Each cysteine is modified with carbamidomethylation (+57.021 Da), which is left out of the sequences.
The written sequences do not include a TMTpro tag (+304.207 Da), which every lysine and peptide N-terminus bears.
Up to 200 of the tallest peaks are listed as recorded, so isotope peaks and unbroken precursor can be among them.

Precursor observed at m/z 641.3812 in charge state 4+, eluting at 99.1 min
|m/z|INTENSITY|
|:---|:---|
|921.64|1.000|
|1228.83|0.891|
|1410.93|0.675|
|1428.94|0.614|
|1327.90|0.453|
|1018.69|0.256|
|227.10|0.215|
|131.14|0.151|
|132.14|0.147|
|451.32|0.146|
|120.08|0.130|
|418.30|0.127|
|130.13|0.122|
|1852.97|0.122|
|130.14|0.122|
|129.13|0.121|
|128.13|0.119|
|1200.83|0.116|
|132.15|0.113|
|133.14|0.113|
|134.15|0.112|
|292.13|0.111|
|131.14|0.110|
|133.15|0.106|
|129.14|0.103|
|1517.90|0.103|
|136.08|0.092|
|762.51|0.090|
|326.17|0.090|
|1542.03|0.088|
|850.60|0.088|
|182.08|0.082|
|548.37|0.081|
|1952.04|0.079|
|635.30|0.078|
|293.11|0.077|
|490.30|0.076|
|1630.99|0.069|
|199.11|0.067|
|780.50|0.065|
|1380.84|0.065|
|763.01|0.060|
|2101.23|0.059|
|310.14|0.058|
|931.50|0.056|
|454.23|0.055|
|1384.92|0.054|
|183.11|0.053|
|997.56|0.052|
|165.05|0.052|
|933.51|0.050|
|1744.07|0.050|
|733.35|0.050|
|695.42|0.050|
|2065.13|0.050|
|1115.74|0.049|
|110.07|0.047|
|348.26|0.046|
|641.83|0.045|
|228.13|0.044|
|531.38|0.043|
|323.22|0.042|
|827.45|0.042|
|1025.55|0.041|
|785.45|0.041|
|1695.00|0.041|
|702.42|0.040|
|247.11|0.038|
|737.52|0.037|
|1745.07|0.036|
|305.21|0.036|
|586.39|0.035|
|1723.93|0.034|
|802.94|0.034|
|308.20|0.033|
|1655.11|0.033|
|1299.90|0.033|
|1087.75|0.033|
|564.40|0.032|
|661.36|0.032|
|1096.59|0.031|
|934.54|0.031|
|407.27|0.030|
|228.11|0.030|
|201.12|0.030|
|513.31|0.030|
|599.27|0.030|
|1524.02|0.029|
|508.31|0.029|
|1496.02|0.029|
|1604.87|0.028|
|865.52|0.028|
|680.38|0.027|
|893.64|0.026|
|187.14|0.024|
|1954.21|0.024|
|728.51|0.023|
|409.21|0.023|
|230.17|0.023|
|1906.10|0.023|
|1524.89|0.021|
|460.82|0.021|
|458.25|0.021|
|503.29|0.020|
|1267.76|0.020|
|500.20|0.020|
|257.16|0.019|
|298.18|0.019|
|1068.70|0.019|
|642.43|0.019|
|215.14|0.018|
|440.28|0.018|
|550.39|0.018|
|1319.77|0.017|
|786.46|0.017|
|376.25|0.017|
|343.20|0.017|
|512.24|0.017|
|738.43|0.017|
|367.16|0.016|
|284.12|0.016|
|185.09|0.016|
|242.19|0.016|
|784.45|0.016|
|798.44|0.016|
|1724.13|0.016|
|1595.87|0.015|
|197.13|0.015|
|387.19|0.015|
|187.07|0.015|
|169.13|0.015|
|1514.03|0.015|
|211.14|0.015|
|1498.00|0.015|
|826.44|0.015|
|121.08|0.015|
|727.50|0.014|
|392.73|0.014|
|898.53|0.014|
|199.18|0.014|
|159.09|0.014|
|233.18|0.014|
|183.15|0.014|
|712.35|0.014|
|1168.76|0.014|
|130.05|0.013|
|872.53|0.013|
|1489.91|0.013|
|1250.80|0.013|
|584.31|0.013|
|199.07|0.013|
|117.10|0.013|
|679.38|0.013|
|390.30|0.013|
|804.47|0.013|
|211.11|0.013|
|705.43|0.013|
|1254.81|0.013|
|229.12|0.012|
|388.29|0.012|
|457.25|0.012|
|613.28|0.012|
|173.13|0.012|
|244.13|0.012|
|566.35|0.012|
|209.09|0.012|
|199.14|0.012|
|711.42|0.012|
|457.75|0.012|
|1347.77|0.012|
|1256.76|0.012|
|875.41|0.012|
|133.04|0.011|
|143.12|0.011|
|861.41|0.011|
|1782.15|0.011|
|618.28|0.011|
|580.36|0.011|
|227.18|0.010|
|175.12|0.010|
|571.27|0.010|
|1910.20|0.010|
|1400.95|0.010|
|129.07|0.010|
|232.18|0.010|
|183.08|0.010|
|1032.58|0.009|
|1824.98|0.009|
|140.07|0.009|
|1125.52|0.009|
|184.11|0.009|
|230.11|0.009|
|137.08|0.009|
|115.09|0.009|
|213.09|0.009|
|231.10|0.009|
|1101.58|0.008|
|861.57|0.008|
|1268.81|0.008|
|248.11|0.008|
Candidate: KLAPPLVTLLSGEPEVQY
Probability: 0.99
Mods: only the fixed ones; Molecular formula: C107[13C]14H198N22[15N]4O33; Calculated monoisotopic mass: 2561.4966 Da; Intensity explained: 67%; Bonds covered: 14 of 17; Organism: Rattus norvegicus; Peptide ends: one end was not made by the enzyme
Fragment assignments: 128.13 is reporter ion | 129.13 is reporter ion | 129.14 is reporter ion | 130.13 is reporter ion | 130.14 is reporter ion | 131.14 is reporter ion | 131.14 is reporter ion | 132.14 is reporter ion | 132.15 is reporter ion | 133.14 is reporter ion | 133.15 is reporter ion | 134.15 is reporter ion | 136.08 is imm. Y | 137.08 is imm. Y isotope | 173.13 is VT-CO internal | 182.08 is y(1) | 183.08 is y(1) isotope | 183.11 is VT-H2O internal | 183.15 is PL-CO internal | 187.07 is GE internal | 187.14 is TL-CO internal | 197.13 is TL-H2O internal | 199.11 is EP-CO internal | 199.18 is LL-CO internal | 201.12 is VT internal | 209.09 is EP-H2O internal | 211.11 is EV-H2O internal | 211.14 is PL internal | 215.14 is TL internal | 227.10 is EP internal | 227.18 is LL internal | 228.11 is EP internal isotope | 228.13 is VQ internal | 229.12 is EV internal | 284.12 is GEP internal | 292.13 is y(2)-H2O | 293.11 is y(2)-NH3 | 305.21 is tag ion | 308.20 is PPL internal | 310.14 is y(2) | 326.17 is PEV internal | 387.19 is LSGE internal | 407.27 is PPLV internal | 409.21 is y(3) | 454.23 is PEVQ internal | 508.31 is PPLVT internal | 618.28 is y(5)-NH3 | 635.30 is y(5) | 737.52 is b(1) | 762.51 is b(9)-H2O++ | 763.01 is b(9)-H2O++ isotope | 850.60 is b(2) | 893.64 is a(3) | 921.64 is b(3) | 1018.69 is b(4) | 1087.75 is a(5) | 1115.74 is b(5) | 1200.83 is a(6) | 1228.83 is b(6) | 1299.90 is a(7) | 1327.90 is b(7) | 1400.95 is a(8) | 1410.93 is b(8)-H2O | 1428.94 is b(8) | 1514.03 is a(9) | 1524.02 is b(9)-H2O | 1542.03 is b(9) | 1655.11 is b(10) | 1724.13 is b(11)-H2O | 1782.15 is b(12)-NH3 | 1910.20 is b(13)-H2O

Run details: Sample organism: Rattus norvegicus. Conditions of this sample: material: hippocampus; time: aged (70 weeks old at start); tmt mix: ethanol gavage and water gavage rats; fraction: 19. Proteins were proteolysed with trypsin. The data come from Q Exactive HF.